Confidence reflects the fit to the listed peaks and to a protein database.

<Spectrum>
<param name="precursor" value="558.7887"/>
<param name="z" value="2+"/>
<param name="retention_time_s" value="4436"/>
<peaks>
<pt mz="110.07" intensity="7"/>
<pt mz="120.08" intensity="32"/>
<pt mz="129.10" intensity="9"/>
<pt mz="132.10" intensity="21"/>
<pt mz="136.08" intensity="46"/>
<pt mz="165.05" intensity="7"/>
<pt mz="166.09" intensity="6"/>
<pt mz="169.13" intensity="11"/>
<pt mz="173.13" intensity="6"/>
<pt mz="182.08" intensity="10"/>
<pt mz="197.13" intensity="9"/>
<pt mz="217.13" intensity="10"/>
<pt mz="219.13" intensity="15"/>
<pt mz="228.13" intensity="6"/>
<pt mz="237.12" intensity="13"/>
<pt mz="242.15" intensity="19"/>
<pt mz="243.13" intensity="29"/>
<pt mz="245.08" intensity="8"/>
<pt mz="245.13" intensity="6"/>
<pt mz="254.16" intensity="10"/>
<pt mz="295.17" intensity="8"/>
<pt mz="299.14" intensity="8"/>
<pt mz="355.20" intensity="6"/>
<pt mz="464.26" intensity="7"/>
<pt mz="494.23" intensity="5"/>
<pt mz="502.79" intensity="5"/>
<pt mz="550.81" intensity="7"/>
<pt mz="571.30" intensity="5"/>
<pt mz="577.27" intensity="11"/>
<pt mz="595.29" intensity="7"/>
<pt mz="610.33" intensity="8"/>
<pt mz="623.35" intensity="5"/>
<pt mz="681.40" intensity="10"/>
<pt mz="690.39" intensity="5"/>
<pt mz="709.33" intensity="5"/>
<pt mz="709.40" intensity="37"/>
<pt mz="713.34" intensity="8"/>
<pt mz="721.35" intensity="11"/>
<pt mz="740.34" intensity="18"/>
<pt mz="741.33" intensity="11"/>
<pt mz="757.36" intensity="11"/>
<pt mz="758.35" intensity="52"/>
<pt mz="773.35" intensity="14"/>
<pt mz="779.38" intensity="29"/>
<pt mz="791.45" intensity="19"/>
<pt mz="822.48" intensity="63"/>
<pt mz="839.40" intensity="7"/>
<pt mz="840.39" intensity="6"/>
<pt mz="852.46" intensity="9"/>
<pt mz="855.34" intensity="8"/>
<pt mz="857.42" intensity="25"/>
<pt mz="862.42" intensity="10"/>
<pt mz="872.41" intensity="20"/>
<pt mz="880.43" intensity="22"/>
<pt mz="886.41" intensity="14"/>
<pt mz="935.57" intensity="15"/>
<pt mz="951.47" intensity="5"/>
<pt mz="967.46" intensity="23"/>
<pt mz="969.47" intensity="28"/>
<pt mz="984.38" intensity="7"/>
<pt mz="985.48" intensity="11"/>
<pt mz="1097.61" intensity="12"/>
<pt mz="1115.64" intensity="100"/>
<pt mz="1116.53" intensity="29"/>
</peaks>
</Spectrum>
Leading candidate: HENLTYVQL [99%]
PTMs: none
Theoretical neutral mass: 1115.5611 Da
Intensity explained: 30%
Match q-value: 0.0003
Protein match: Epiplakin (EPPK1, P58107)
Taxon: Homo sapiens
Residues the ladder does not order: H1-L4
Annotated peaks:
- 758.35: b6
- 136.08: imm. Y
- 243.13: y2-NH3
- 857.42: b7
- 967.46: b8-H2O
- 132.10: y1
- 242.15: y2-H2O
- 740.34: b6-H2O
- 577.27: b5-H2O
- 741.33: b6-NH3
- 985.48: b8
- 839.40: b7-H2O
- 110.07: imm. H
- 595.29: b5
- 840.39: b7-NH3
- 623.35: y5
- 494.23: b4

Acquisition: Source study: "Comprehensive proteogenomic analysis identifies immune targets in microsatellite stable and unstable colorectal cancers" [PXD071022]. The sample was sourced from Homo sapiens. The sample: material: primary tumor tissue (large intestine); clinical group: colorectal adenocarcinoma; extract: HLA class I peptides (W6/32 immunoprecipitation). The peptides were analyzed without enzymatic digestion. Mass spectrometer used: Orbitrap Ascend.